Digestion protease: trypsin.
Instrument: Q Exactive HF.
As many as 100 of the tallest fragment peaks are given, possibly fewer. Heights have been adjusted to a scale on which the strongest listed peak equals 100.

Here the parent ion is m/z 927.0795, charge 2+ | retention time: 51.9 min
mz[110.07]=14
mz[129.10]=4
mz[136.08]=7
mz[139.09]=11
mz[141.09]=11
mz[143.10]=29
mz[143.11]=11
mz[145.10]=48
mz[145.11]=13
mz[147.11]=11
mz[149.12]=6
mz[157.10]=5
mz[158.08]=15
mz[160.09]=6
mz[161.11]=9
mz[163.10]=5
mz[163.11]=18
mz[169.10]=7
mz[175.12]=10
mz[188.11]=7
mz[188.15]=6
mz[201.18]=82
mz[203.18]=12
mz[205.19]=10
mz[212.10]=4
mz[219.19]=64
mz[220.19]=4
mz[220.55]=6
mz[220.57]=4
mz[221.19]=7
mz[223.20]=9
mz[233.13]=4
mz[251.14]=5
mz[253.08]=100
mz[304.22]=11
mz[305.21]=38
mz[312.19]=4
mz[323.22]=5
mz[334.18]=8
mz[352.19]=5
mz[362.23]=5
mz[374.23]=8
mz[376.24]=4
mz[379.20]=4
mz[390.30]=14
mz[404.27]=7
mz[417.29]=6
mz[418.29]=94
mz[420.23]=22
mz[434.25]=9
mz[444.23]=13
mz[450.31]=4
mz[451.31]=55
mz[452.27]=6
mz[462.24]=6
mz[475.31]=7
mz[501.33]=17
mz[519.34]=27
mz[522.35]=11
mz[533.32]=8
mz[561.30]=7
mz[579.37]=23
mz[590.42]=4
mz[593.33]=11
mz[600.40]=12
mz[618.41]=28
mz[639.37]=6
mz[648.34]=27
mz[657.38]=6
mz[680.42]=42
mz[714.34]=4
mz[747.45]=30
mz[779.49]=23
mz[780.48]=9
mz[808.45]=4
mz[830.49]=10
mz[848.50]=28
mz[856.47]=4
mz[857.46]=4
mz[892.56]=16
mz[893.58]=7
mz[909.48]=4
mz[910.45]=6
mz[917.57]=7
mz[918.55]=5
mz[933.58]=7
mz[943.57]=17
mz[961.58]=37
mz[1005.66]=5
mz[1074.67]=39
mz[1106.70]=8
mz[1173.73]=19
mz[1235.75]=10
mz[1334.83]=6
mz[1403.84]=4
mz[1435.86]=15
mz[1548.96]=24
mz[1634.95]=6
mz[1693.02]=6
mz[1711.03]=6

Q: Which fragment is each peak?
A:
451.31 → y1 +K[iTRAQ8plex]
522.35 → y2 +A
579.37 → y3 +G
680.42 → y4 +T
779.49 → y5 +V
892.56 → y6 +L
1005.66 → y7 +L
1106.70 → y8 +T
1235.75 → y9 +E
1334.83 → y10 +V
1435.86 → y11 +T
418.29 → b1 +[iTRAQ8plex]-L
519.34 → b2 +T
618.41 → b3 +V
747.45 → b4 +E
848.50 → b5 +T
961.58 → b6 +L
1074.67 → b7 +L
1173.73 → b8 +V
501.33 → b2-H2O
600.40 → b3-H2O
830.49 → b5-H2O
943.57 → b6-H2O
390.30 → a1
590.42 → a3
918.55 → prec-NH3^2+
305.21 → cleaved tag

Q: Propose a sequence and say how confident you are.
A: {"[iTRAQ8plex]-LTVETLLVTGAK[iTRAQ8plex]": 0.99}